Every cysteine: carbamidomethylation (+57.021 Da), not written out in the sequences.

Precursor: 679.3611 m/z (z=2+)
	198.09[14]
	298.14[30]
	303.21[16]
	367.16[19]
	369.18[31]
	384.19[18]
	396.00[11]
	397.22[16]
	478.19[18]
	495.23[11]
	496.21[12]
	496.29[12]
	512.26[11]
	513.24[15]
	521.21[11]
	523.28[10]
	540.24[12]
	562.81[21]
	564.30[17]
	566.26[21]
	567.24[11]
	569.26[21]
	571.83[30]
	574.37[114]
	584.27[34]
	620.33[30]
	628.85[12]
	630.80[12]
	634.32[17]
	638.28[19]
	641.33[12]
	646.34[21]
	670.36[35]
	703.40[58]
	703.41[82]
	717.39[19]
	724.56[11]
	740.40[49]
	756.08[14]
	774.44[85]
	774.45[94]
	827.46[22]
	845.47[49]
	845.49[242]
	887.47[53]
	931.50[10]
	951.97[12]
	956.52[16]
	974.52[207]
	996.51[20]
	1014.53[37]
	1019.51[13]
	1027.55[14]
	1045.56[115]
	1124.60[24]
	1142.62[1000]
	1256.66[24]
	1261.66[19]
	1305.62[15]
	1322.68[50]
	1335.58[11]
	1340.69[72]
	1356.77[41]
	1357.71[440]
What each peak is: y2 +RK = 303.21; y5 +GTI = 574.37; y6 +E = 703.41; y7 +A = 774.45; y8 +A = 845.49; y9 +E = 974.52; y10 +A = 1045.56; y10^2+ = 523.28; y11 +P = 1142.62; y12 +N = 1256.66; b4 = 384.19; b5 +E = 513.24; b6 +A = 584.27; y8-H2O = 827.46; y9-H2O = 956.52; y10-H2O = 1027.55; y11-H2O = 1124.60; y11-H2O^2+ = 562.81; y12-NH3^2+ = 620.33; b4-NH3 = 367.16; b5-NH3 = 496.21; b6-H2O = 566.26; b6-NH3 = 567.24; b7-NH3 = 638.28; p-H2O^2+ = 670.36; p = 1357.71; internal-PAE = 298.14; internal-PAEA = 369.18; internal-PAEAAE = 569.26
Putative IDs:
* TNPAEAAEGTIRK (99%)
Mods: none
Elemental formula: C56H96N18O21
Theoretical neutral mass: 1356.6997 Da
Intensity explained: 76%
Protein's organism: Chryseobacterium nematophagum
Peptide ends: one end was not made by the enzyme
Order taken from the database: G9-I11, R12-K13

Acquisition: Organism of origin: Chryseobacterium nematophagum. Cleavage enzyme: trypsin. The measurements were made on timsTOF HT.